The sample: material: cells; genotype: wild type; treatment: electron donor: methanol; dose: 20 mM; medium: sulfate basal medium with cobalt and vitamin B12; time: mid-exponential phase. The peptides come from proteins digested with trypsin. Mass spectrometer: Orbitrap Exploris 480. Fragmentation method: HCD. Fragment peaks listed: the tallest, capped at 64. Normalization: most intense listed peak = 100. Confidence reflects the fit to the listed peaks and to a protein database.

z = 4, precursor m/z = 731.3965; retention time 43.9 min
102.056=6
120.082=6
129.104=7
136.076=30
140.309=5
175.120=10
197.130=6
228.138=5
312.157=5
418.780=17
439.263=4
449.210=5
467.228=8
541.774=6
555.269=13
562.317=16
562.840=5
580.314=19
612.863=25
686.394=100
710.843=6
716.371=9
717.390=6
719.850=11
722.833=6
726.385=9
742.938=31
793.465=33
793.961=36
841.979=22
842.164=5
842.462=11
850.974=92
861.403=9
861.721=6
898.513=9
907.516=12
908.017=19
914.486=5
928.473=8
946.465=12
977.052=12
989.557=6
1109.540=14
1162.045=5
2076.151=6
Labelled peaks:
| m/z | ion |
|---|---|
| 175.120 | y1 +R |
| 418.780 | y7++ |
| 612.863 | y11++ |
| 686.394 | y12++ +F |
| 742.938 | y13++ +I |
| 793.465 | y14++ +T |
| 850.974 | y15++ +D |
| 907.516 | y16++ +L |
| 467.228 | b4 |
| 580.314 | b5 +L |
| 946.465 | b9 |
| 1109.540 | b10 +Y |
| 555.269 | b10++ |
| 719.850 | b13++ +LDT |
| 841.979 | y15-H2O++ |
| 842.462 | y15-NH3++ |
| 898.513 | y16-H2O++ |
| 312.157 | b3-H2O |
| 716.371 | b7-H2O |
| 710.843 | b13-H2O++ |
| 102.056 | a1 |
| 197.130 | internal PV |
| 120.082 | immonium F |
| 136.076 | immonium Y |
| 793.961 | y14++ isotope |
| 908.017 | y16++ isotope |
Putative peptide: ESLHLPGPDYLDTIFTATDRPVPVIR (prob. 90%)
Modifications: none; Calculated monoisotopic mass: 2921.5287 Da; Mass error: +9.6 ppm; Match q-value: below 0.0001; Precursor neutral mass: 2921.557 Da; Stretches of unproven order: E1-H4, P6-D9, T16-D19, R20-I25